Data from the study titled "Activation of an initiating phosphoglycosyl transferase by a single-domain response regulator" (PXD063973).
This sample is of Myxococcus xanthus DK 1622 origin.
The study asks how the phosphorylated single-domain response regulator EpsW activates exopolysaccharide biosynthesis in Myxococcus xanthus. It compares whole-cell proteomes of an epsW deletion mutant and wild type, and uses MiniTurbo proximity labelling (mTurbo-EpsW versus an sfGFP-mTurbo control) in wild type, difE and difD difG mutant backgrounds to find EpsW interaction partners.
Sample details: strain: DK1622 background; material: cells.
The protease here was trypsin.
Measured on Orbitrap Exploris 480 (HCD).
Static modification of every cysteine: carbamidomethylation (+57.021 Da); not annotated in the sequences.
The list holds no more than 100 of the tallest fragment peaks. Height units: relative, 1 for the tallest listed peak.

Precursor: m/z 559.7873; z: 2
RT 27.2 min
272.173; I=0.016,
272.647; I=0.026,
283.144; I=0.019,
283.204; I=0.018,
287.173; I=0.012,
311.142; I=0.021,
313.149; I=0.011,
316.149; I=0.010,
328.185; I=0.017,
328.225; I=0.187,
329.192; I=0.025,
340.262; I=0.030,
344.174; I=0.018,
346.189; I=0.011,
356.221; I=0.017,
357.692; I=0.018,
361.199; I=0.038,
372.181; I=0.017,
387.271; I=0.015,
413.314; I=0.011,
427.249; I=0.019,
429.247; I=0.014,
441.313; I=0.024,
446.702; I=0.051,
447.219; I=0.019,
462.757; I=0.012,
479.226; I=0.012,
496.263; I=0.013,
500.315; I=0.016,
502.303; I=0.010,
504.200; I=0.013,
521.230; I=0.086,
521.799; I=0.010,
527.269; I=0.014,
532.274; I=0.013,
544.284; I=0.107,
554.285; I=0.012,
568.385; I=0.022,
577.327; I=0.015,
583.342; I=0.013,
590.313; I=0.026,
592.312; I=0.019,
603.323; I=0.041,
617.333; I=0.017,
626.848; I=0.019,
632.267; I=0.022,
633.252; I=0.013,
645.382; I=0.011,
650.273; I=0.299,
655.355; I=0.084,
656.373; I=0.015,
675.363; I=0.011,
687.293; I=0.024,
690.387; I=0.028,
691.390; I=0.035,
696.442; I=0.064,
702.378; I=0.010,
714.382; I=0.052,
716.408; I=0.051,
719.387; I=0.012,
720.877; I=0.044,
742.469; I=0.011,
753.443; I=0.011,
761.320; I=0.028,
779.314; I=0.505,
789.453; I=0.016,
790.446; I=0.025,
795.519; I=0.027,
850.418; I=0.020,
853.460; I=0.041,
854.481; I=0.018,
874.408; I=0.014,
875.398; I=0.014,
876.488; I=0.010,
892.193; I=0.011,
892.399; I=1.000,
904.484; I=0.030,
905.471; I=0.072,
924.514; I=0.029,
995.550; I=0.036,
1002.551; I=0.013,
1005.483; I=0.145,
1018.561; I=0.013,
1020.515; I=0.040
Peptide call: LLLEECWR
Est. probability: 99%
Modifications: only the fixed ones
Formula: C50H79N13O14S
Calculated mass: 1117.5590 Da
Precursor error: +0.9 ppm
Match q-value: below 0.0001
Protein: Polyketide synthase (MXAN_4297, Q1D4F1)
Position in protein: 124-131
Peak annotations: 340.262 is b3, 344.174 is y2-NH3, 356.221 is int(LLE), 361.199 is y2, 446.702 is y6²⁺, 504.200 is y3-NH3, 521.230 is y3, 632.267 is y4-H2O, 633.252 is y4-NH3, 650.273 is y4, 779.314 is y5, 892.399 is y6, 1005.483 is y7
Looks chimeric with: KVAVLGAGVMGSGIAAHLANSGVR (4+, m/z 559.56): 568.385 is b6, 603.323 is y6, 696.442 is b8, 716.408 is y7, 853.460 is y8